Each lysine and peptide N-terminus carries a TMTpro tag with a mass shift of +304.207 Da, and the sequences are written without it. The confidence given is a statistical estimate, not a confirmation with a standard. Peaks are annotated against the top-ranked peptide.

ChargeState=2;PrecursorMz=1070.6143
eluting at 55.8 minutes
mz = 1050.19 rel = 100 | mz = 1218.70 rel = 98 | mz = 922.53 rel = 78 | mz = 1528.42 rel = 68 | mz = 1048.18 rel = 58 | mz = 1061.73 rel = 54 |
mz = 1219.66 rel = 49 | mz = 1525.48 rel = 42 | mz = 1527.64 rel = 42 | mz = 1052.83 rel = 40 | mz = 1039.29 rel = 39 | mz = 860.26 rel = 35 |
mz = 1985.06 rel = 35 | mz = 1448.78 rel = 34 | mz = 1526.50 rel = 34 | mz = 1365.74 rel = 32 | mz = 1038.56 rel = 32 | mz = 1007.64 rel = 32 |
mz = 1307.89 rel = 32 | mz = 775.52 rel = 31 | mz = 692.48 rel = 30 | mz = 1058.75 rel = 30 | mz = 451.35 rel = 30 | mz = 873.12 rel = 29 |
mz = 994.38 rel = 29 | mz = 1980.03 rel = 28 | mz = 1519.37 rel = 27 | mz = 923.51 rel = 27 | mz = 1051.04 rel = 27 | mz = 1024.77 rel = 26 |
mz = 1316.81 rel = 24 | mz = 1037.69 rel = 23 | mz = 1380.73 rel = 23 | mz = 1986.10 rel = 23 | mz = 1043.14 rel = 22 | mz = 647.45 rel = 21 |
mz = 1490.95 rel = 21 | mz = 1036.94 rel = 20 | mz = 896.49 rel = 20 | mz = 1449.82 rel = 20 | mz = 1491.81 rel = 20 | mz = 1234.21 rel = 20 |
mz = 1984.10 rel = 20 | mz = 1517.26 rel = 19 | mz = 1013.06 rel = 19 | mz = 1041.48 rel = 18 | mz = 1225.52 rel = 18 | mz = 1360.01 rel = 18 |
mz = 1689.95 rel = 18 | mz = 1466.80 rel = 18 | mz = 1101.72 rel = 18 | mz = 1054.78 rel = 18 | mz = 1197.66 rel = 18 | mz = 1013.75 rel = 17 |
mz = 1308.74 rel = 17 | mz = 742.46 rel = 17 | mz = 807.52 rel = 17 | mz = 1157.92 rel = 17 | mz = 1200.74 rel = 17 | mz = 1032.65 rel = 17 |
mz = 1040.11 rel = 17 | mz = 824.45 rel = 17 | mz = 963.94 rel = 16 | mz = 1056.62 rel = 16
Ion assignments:
* 451.35 = y1+
* 692.48 = y3+
* 807.52 = y4+
* 1007.64 = y6+
* 1218.70 = y9+
* 1365.74 = y10+
* 647.45 = b3+
* 775.52 = b4+
* 922.53 = b5+
* 1448.78 = b11+
* 1689.95 = b13+
* 1200.74 = y9-H2O+
* 1316.81 = b10-NH3+
* 1061.73 = parent-H2O++
* 923.51 = b5+ M+1
* 1219.66 = y9+ M+1
* 1449.82 = b11+ M+1
Candidate: TLQQFPGGSIDLQK
Estimated confidence: near certain
Modified residues: only the fixed ones
Calculated monoisotopic mass: 2139.2185 Da
Precursor mass error: -2.1 ppm
Cleavages seen: 7 of 13
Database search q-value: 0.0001
Species: Homo sapiens
Observed mass: 2139.214 Da

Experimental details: Sample organism: Homo sapiens. Recorded for this sample: strain: HEK293T; material: cultured cells; extract: AHA-labelled newly synthesized proteins, streptavidin enrichment. The protease here was trypsin. Acquisition: CID on Orbitrap Fusion Lumos. Expect fragment mass errors of up to 0.5 m/z.